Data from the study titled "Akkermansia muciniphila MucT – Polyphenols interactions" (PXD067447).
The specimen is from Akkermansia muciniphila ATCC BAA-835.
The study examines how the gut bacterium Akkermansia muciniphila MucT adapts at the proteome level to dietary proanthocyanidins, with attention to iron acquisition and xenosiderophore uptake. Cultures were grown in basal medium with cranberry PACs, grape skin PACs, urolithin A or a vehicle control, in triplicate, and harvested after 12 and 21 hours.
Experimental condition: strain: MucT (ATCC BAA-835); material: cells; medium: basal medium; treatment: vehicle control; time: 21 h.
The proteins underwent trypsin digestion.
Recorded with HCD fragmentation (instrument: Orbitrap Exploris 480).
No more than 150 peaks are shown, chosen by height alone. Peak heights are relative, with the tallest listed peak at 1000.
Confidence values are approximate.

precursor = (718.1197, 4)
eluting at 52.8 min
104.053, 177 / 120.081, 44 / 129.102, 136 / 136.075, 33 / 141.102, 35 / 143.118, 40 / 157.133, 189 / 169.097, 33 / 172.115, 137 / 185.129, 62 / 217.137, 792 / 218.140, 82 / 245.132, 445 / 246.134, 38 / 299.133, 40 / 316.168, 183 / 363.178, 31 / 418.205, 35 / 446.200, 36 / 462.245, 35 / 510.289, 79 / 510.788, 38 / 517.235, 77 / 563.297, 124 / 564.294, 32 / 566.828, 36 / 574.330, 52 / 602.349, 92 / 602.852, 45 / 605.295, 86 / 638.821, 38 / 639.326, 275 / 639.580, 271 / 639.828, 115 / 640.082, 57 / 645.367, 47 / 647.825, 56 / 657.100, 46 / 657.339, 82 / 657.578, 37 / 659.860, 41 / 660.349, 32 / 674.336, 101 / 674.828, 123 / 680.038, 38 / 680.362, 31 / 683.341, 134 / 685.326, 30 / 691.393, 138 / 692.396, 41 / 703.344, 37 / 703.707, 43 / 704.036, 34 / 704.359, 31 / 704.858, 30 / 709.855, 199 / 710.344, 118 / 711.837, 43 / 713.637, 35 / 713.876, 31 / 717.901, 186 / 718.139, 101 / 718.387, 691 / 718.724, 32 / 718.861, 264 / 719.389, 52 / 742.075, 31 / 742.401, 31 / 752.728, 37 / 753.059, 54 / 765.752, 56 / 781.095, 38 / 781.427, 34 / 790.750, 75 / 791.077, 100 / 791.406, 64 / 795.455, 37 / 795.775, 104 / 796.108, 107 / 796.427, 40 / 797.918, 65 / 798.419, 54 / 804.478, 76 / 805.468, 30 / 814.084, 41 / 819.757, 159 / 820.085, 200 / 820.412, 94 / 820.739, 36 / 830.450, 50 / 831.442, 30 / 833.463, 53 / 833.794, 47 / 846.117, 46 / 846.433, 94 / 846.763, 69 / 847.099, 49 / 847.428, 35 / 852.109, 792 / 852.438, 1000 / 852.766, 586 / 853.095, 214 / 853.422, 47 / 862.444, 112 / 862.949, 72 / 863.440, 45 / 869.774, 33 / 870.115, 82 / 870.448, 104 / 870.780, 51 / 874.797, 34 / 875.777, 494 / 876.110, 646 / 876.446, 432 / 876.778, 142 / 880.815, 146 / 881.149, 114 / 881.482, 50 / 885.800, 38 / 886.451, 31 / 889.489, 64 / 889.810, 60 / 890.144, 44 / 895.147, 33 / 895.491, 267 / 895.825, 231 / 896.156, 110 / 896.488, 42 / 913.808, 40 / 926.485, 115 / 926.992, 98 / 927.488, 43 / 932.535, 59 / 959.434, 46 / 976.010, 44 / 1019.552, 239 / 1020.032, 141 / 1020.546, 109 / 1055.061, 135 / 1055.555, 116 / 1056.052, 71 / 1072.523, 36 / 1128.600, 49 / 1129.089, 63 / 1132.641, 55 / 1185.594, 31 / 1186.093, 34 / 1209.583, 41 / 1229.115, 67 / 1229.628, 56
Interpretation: MLAPSNFASVKEFEDALSQLKTVMGR - 99%
Elemental formula: C126H205N33O39S2
Calculated monoisotopic mass: 2868.4514 Da
Precursor mass error: -0.6 ppm
Share of listed intensity explained: 61%
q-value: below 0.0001
Source protein: Uncharacterized protein (Amuc_1731, B2UMJ3)
Location: 437-462
Protein's organism: Akkermansia muciniphila
Order not fixed by the main ion series: M1-L2, F13-E14, M24-R26
Annotation: 852.438 [y23+++ 13C]; 217.137 [a2+]; 852.109 [y23+++]; 876.110 [y24+++ 13C]; 852.766 [y23+++ 13C2]; 875.777 [y24+++]; 245.132 [b2+]; 876.446 [y24+++ 13C2]; 639.326 [y23++++]; 639.580 [y23++++ 13C]; 1019.552 [y9+]; 853.095 [y23+++ 13C3]; 820.085 [y22+++ 13C]; 157.133 [int LA-CO]; 316.168 [b3+]; 104.053 [imm M]; 819.757 [y22+++]; 876.778 [y24+++ 13C3]; 691.393 [y6+]; 1055.061 [y19++]; 563.297 [y5+]; 1055.555 [y19++ 13C]; 639.828 [y23++++ 13C2]; 926.485 [y16++]; 862.444 [y15++]; 926.992 [y16++ 13C]; 820.412 [y22+++ 13C2]; 602.349 [y11++]; 218.140 [a2+ 13C]; 510.289 [y9++]; 804.478 [y7+]; 790.750 [y21+++]; 862.949 [y15++ 13C]; 1056.052 [y19++ 13C2]; 1229.115 [y22++]; 797.918 [y14++]; 185.129 [int LA]; 932.535 [y8+]; 640.082 [y23++++ 13C3]; 1132.641 [y10+]; 798.419 [y14++ 13C]; 753.059 [y20+++ 13C]; 1128.600 [y20++]; 602.852 [y11++ 13C]; 120.081 [imm F]; 976.010 [y17++]; 927.488 [y16++ 13C2]; 703.707 [y19+++]; 692.396 [y6+ 13C]; 659.860 [y12++]; 299.133 [int PSN]; 246.134 [b2+ 13C]; 510.788 [y9++ 13C]; 680.038 [y18+++]; 752.728 [y20+++]; 703.344 [b13-NH3++]; 566.828 [y10++]; 446.200 [int PSNF]; 820.739 [y22+++ 13C3]; 462.245 [y4+]; 141.102 [int AP-CO]; 1186.093 [y21++ 13C]; 704.036 [y19+++ 13C]; 169.097 [int AP]; 1185.594 [y21++]; 713.876 [p-NH3++++]; 363.178 [y3+]